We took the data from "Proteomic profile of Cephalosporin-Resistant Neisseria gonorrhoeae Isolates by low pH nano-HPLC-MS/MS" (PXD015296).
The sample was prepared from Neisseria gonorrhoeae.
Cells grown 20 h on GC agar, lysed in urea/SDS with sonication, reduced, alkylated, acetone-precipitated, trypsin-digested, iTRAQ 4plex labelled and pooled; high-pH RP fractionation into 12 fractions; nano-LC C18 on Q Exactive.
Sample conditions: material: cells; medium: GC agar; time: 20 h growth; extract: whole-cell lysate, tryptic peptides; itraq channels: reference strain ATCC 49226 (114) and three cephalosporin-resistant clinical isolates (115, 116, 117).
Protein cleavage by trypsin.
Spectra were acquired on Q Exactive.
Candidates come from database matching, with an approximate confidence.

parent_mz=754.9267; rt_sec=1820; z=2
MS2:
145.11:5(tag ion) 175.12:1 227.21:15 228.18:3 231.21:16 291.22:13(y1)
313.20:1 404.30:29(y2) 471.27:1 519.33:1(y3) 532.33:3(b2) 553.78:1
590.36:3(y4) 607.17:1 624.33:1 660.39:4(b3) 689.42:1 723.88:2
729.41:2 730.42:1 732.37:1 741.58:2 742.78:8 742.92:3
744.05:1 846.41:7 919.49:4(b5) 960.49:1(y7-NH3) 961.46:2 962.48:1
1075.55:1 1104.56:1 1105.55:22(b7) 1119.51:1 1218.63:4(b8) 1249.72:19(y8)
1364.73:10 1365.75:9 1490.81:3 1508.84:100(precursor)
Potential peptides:
- [+144.1021]-DK[+144.1021]QC[+57.0215]VADLK[+144.1021] (0.99)
Modifications: an iTRAQ 4-plex tag on the N-terminus, an iTRAQ 4-plex tag on K2, carbamidomethylation on C4 and an iTRAQ 4-plex tag on K9
Formula: C56[13C]9H113N16[15N]3O19S
Cleavages seen: 7 of 8
Measured neutral mass: 1507.839 Da
Order not shown by the fragments: C4-V5